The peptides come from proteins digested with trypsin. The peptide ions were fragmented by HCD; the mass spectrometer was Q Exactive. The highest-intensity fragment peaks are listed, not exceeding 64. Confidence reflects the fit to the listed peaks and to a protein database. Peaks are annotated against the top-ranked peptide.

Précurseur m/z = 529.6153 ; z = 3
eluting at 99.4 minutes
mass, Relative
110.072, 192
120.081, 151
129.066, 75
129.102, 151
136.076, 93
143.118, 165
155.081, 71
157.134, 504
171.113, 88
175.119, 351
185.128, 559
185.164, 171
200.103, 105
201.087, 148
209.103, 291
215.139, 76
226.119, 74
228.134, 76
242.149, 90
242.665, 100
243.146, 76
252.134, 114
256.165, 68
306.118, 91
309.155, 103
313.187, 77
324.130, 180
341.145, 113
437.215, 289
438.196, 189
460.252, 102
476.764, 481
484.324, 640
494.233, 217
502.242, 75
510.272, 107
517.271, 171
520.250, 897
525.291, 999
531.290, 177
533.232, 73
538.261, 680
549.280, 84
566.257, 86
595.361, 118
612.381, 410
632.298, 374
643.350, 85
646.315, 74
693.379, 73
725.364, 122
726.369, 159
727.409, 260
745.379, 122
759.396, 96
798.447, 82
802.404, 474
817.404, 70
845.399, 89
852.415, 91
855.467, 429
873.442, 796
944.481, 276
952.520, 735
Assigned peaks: y1 at 175.12, y4 at 484.32, y4++ at 242.67, y5 at 612.38, y6 at 727.41, y7 at 798.45, y8 at 855.47, y9 at 952.52, y9++ at 476.76, y10++ at 525.29, y13+++ at 460.25, b2 at 209.10, b3 at 324.13, b4 at 437.22, b5 at 538.26, y5-NH3 at 595.36, b3-H2O at 306.12, b5-H2O at 520.25, b6-H2O++ at 309.16, GA internal at 129.07, PG internal at 155.08, LT internal at 215.14, QP internal at 226.12, PPG internal at 252.13, DQP internal at 341.15, PPGAD internal at 438.20, PPGADQ internal at 566.26, H immonium at 110.07
Candidate peptides: {"HADLTPPGADQPIVR": "secure, 99%"}
Theoretical neutral mass: 1585.8213 Da
Precursor mass error: +1.8 ppm
Matched intensity: 57%
Backbone bonds with an ion: 11 of 14
Neutral mass: 1585.824 Da
Residues whose order the peaks leave open: H1-A2, P12-V14